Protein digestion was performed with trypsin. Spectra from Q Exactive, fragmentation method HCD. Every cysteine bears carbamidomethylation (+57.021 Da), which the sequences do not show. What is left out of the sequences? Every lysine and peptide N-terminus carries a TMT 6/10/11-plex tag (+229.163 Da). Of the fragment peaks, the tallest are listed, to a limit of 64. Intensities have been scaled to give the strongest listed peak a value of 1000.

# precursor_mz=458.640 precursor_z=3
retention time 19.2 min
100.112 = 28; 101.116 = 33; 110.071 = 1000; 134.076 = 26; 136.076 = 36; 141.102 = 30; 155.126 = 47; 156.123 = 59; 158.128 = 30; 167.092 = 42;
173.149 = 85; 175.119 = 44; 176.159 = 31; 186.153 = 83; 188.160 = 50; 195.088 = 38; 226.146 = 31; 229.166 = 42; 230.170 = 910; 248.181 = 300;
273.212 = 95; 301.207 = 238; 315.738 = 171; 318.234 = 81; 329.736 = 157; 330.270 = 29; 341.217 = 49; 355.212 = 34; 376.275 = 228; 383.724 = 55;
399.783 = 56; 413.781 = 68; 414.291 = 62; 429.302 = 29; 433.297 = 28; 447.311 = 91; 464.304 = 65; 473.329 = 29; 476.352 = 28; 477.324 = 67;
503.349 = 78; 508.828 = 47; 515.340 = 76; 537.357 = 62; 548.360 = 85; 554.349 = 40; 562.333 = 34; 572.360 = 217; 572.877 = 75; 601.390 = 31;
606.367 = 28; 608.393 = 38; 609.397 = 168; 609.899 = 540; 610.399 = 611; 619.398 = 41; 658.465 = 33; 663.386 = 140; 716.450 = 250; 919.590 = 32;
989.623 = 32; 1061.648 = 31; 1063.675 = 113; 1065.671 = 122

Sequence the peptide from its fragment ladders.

The 3+ precursor at m/z 458.640 corresponds to a neutral mass of 1372.898 Da.

y ions in order from the C-terminus, measured from water plus a proton (19.018):
y1 376.275: +357.257 = K(+229.16)
y2 447.311: +71.036 = A
y3 548.360: +101.049 = T
y4 619.398: +71.038 = A
y5 716.450: +97.052 = P
Beyond the last y ion, up to the whole peptide (MH+): 657.46 = a gap consistent with A + K(+229.16), after taking off the terminal +229.16

From a start of one proton (1.007), the b ions read from the N-terminal end:
b1 301.207: +300.200 = A with the terminal +229.16
b2 658.465: +357.258 = K(+229.16)

The sequence assigned to this spectrum is AKPATAK, and its computed mass is 1372.901 Da.

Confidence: 99%
Peak assignments: whole tag = 230.170 | a1 = 273.212 | b1 = 301.207 | b2++ = 329.736 | y1 = 376.275 | b4++ = 413.781 | y2-H2O = 429.302 | y2 = 447.311 | b5++ = 464.304 | y6++ = 537.357 | y3 = 548.360 | y4-H2O = 601.390 | y4 = 619.398 | b2 = 658.465 | y5 = 716.450